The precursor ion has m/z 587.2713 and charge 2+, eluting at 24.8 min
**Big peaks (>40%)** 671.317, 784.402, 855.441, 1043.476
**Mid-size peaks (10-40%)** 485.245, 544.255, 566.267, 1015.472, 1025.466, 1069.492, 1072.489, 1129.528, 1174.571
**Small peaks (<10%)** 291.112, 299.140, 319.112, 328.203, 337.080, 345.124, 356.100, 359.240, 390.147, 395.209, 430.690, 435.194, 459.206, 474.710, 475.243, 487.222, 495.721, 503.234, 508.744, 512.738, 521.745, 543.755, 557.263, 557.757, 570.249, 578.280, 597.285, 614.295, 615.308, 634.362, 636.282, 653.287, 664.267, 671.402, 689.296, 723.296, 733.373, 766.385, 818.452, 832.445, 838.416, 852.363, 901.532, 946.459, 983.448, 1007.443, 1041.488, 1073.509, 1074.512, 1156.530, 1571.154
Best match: TGC[+57.0215]ALGEYFR [near certain]
Modifications: carbamidomethylation on C3
Molecular formula: C51H76N14O16S
Monoisotopic mass: 1172.5284 Da
Mass error: -0.3 ppm
Matched intensity: 48%
Backbone bonds with an ion: 8 of 9
Protein match: ATP synthase subunit alpha (atp1, A0A222AK68)
Position in protein: 247-256
Order not fixed by the main ion series: F9-R10
Ions assigned:
- 671.317: y5
- 784.402: y6
- 855.441: y7
- 1015.472: y8
- 1072.489: y9
- 614.295: y4
- 390.147: b4
- 319.112: b3
- 503.234: b5
- 766.385: y6-H2O
- 689.296: b7
- 291.112: a3
- 838.416: y7-NH3
- 852.363: b8

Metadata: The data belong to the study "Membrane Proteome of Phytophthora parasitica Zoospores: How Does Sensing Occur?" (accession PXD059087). Organism of origin: Phytophthora nicotianae. Conditions of this sample: material: zoospore flagella membrane fraction; time: zoospore stage; medium: V8 liquid medium, then 2% water agar for 7 days, zoospores released in water; extract: membrane-enriched (Mem-PER), SDS-PAGE gel band in-gel tryptic digest. Proteolysis was carried out with trypsin. Instrument of acquisition: timsTOF Pro.